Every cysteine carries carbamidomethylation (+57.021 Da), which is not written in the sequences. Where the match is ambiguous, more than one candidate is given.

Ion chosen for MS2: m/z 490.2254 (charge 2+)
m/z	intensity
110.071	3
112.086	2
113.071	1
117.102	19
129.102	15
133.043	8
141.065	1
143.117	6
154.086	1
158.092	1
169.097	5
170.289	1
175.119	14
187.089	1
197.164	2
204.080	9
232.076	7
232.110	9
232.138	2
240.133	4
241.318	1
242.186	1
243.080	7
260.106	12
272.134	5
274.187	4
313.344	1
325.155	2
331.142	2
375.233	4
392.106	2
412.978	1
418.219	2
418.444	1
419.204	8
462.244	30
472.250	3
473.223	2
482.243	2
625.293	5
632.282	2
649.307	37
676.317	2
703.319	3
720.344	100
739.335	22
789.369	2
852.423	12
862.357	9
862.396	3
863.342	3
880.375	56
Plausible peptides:
- VCACNTVR (prob. 99%)
Mods: only the fixed ones; Monoisotopic mass: 978.4375 Da; Matched intensity: 63%; Observed mass: 978.436 Da
Peak assignments: 175.119: y1 | 274.187: y2 | 375.233: y3 | 649.307: y5 | 325.155: y5++ | 720.344: y6 | 880.375: y7 | 260.106: b2 | 331.142: b3 | 158.092: y1-NH3 | 472.250: y4-NH3 | 632.282: y5-NH3 | 703.319: y6-NH3 | 862.357: y7-H2O | 863.342: y7-NH3 | 232.110: a2 | 204.080: internal CA-CO | 232.076: internal CA | 392.106: internal CAC | 112.086: imm. R-NH3 | 133.043: imm. C(cam)

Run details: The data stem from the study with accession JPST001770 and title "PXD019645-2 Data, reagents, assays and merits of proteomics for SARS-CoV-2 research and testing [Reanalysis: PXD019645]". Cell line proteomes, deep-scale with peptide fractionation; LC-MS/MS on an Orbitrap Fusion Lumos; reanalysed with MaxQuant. Protein cleavage by trypsin. The instrument was Orbitrap Fusion Lumos.